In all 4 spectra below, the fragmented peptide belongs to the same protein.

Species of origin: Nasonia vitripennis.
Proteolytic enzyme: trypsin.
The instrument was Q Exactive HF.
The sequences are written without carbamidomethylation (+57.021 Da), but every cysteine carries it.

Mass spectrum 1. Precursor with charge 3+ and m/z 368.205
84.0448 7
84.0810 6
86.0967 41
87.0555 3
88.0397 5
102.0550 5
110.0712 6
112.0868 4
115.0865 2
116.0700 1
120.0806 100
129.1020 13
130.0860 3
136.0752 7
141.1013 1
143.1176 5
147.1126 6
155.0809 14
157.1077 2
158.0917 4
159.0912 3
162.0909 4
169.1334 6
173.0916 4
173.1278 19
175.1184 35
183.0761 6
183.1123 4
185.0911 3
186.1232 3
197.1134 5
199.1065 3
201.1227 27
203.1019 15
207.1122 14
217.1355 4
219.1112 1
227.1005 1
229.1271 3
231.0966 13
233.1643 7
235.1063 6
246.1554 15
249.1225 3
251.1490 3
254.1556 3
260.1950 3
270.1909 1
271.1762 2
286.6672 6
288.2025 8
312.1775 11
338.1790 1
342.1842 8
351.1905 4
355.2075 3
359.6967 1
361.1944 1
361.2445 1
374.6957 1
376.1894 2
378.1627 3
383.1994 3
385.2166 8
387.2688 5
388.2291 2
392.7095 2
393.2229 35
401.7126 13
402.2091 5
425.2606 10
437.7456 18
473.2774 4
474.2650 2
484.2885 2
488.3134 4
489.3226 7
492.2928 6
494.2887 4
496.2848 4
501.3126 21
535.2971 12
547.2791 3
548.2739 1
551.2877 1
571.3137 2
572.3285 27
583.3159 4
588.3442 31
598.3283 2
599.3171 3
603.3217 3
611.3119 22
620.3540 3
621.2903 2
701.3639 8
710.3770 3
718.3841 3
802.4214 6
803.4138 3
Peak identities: {"175.1184": "y1", "246.1554": "y2", "393.2229": "y3", "197.1134": "y3^2", "492.2928": "y4", "718.3841": "y6", "359.6967": "y6^2", "437.7456": "y7^2", "494.2887": "y8^2", "385.2166": "b3", "611.3119": "b5", "710.3770": "b6", "157.1077": "y1-18", "158.0917": "y1-17", "229.1271": "y2-17", "603.3217": "y5-18", "701.3639": "y6-17", "88.0397": "a1", "201.1227": "a2", "583.3159": "a5", "199.1065": "internal-PE-28", "219.1112": "internal-FA", "227.1005": "internal-PE", "270.1909": "internal-LR", "383.1994": "internal-RPE", "496.2848": "internal-LRPE", "84.0448": "immonium E-18", "86.0967": "immonium L/I", "102.0550": "immonium E", "112.0868": "immonium R-17", "120.0806": "immonium F"}
Proposed sequence: DLRPEVFAR, almost certain

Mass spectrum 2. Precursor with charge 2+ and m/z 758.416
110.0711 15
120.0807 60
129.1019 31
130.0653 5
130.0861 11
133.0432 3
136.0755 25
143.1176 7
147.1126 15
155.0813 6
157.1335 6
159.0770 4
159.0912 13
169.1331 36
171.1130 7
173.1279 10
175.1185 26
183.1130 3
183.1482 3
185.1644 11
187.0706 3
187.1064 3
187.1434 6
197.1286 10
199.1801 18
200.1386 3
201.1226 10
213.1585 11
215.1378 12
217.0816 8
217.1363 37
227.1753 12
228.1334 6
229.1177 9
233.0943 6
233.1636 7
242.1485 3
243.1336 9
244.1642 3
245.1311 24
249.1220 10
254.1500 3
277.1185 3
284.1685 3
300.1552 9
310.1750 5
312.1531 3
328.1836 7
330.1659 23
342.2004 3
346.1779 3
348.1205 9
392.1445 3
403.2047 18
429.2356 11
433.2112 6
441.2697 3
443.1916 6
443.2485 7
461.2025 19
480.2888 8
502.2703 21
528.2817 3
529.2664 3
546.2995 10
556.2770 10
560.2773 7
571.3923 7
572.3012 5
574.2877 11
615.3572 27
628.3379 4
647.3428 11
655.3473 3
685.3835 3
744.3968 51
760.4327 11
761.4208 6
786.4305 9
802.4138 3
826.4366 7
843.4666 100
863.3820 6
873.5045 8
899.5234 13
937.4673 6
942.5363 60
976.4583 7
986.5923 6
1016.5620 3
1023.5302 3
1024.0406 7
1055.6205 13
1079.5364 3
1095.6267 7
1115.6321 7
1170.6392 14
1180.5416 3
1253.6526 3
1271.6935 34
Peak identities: {"175.1185": "y1", "403.2047": "y3", "502.2703": "y4", "615.3572": "y5", "744.3968": "y6", "843.4666": "y7", "942.5363": "y8", "1055.6205": "y9", "1170.6392": "y10", "1271.6935": "y11", "245.1311": "b2", "346.1779": "b3", "461.2025": "b4", "574.2877": "b5", "826.4366": "y7-17", "443.1916": "b4-18", "556.2770": "b5-18", "655.3473": "b6-18", "217.1363": "a2", "433.2112": "a4", "185.1644": "internal-LV-28", "201.1226": "internal-DL-28", "213.1585": "internal-LV", "215.1378": "internal-EL-28", "217.0816": "internal-TD", "229.1177": "internal-DL", "233.0943": "internal-MT", "243.1336": "internal-EL", "312.1531": "internal-TDL-18", "328.1836": "internal-DLV", "330.1659": "internal-TDL", "342.2004": "internal-VEL", "348.1205": "internal-MTD", "429.2356": "internal-TDLV", "441.2697": "internal-LVVE"}
Proposed sequence: LMTDLVVELVNNR, almost certain

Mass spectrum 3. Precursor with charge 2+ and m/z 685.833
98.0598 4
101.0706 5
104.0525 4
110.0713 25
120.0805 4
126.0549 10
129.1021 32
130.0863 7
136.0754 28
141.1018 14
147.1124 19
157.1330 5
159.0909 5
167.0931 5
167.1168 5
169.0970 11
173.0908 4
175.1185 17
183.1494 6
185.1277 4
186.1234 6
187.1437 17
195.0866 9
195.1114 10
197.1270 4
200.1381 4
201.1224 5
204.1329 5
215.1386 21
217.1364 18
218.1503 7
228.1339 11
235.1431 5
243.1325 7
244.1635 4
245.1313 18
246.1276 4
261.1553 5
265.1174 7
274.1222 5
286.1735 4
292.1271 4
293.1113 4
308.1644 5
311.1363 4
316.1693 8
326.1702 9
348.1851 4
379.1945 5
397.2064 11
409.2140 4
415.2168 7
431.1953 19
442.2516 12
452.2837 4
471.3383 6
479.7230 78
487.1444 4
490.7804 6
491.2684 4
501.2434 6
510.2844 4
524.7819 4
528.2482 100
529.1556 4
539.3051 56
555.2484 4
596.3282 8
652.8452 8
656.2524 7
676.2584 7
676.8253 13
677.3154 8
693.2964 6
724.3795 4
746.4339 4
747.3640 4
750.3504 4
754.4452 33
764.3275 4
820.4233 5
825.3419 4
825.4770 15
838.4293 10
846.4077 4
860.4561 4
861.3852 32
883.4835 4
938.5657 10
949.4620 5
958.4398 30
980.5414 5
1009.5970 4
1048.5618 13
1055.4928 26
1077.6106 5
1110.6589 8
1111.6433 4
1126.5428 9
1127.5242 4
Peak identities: {"175.1185": "y1", "693.2964": "y6", "764.3275": "y7", "861.3852": "y8", "431.1953": "y8^2", "958.4398": "y9", "479.7230": "y9^2", "1055.4928": "y10", "528.2482": "y10^2", "245.1313": "b2", "316.1693": "b3", "555.2484": "y11-17^2", "217.1364": "a2", "676.8253": "precursor-18^2", "677.3154": "precursor-17^2", "104.0525": "immonium M"}
Proposed sequence: MLAPPPAGAECTR, almost certain

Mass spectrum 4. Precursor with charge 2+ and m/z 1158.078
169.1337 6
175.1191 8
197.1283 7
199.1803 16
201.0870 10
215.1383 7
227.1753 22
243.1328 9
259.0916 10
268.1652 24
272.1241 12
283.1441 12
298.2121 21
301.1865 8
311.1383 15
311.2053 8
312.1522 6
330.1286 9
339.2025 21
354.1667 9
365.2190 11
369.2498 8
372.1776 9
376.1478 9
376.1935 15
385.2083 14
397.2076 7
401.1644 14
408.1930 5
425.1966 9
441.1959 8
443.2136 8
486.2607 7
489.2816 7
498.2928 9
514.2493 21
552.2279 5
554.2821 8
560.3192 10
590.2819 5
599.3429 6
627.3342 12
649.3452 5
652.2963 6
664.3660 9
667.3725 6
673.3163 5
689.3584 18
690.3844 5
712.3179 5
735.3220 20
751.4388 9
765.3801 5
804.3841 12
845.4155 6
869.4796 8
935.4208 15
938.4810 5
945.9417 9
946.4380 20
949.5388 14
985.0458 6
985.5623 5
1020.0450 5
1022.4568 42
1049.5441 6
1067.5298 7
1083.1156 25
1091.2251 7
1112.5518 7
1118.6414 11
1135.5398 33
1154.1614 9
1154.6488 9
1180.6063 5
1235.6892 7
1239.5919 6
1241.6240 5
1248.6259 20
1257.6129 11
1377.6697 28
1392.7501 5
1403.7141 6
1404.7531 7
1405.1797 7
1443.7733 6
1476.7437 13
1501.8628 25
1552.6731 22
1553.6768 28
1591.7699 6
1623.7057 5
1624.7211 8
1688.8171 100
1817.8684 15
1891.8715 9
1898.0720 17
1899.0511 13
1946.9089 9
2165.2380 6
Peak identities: {"175.1191": "y1", "376.1935": "y4", "489.2816": "y5", "560.3192": "y6", "689.3584": "y7", "804.3841": "y8", "935.4208": "y9", "1022.4568": "y10", "1135.5398": "y11", "1248.6259": "y12", "1377.6697": "y13", "1476.7437": "y14", "1591.7699": "y15", "1688.8171": "y16", "1817.8684": "y17", "1946.9089": "y18", "227.1753": "b2", "298.2121": "b3", "369.2498": "b4", "498.2928": "b5", "627.3342": "b6", "938.4810": "b9", "1067.5298": "b10", "1180.6063": "b11", "199.1803": "a2", "599.3429": "a6", "272.1241": "internal-AAE", "330.1286": "internal-AEE", "385.2083": "internal-IAAE", "401.1644": "internal-AAEE", "441.1959": "internal-EPDV", "554.2821": "internal-PDVEI"}
Proposed sequence: LIAAEEPDVEILSMDEALGSGR, almost certain
Probably co-isolated: ELEAFTGEQYAAPVAPVAEPPKFITQITDITK (3+), giving b2 243.1328, b3 372.1776, b4 443.2136, b5 590.2819, y13 1501.8628, y17 1898.0720

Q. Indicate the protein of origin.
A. CHK kinase-like domain-containing protein (A0A7M7GAM1).

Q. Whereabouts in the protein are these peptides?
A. LIAAEEPDVEILSMDEALGSGR (20-41), DLRPEVFAR (175-183), MLAPPPAGAECTR (403-415), LMTDLVVELVNNR (416-428).

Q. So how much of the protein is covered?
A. Covered residues: 57/430 (13%).